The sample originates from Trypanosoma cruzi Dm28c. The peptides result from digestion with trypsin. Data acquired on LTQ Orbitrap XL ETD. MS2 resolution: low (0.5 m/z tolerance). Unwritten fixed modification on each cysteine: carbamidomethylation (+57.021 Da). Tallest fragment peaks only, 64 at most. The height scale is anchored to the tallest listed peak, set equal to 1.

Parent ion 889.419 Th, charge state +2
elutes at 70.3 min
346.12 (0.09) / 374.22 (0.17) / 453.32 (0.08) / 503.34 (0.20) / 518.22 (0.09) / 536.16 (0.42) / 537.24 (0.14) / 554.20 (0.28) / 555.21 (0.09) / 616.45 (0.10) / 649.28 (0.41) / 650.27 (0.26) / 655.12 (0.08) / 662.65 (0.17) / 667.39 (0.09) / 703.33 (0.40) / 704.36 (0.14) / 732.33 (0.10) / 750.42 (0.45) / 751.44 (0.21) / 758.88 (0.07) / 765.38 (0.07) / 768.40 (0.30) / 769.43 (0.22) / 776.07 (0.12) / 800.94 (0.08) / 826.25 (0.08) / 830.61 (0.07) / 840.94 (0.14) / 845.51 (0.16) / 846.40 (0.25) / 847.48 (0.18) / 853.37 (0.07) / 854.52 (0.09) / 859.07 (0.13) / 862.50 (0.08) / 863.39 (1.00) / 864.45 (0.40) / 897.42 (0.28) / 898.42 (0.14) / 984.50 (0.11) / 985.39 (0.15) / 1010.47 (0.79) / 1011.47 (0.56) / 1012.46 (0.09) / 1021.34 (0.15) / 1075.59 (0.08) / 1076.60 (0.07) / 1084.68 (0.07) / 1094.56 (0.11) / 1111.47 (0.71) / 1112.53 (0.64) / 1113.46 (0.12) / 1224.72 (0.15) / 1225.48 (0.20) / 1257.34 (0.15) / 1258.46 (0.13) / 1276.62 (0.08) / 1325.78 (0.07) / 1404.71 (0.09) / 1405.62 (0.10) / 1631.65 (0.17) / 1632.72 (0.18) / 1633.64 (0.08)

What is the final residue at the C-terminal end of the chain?
Lysine [K].

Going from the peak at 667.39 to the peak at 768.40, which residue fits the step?
The two peaks differ by 101.01; this matches threonine (T), residue mass 101.05.

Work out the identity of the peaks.
* 374.22 = y3
* 503.34 = y4
* 616.45 = y5
* 703.33 = y6
* 863.39 = y7
* 1010.47 = y8
* 1111.47 = y9
* 1224.72 = y10
* 1325.78 = y11
* 554.20 = b5
* 667.39 = b6
* 768.40 = b7
* 1075.59 = b9
* 1404.71 = b12
* 1631.65 = b14
* 846.40 = y7-17
* 1094.56 = y9-17
* 536.16 = b5-18
* 649.28 = b6-18
* 897.42 = b8-18
* 555.21 = b5 iso1
* 704.36 = y6 iso1
* 864.45 = y7 iso1
* 898.42 = b8-18 iso1
* 1011.47 = y8 iso1
* 1112.53 = y9 iso1
* 1632.72 = b14 iso1

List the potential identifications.
(pyro)-QPDETLTFCSLENLK (prob. 0.99)

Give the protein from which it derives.
Putative hexose transporter (C4B63_14g28, A0A2V2VNH1), residues 15 to 29 (shared; other genes: 8).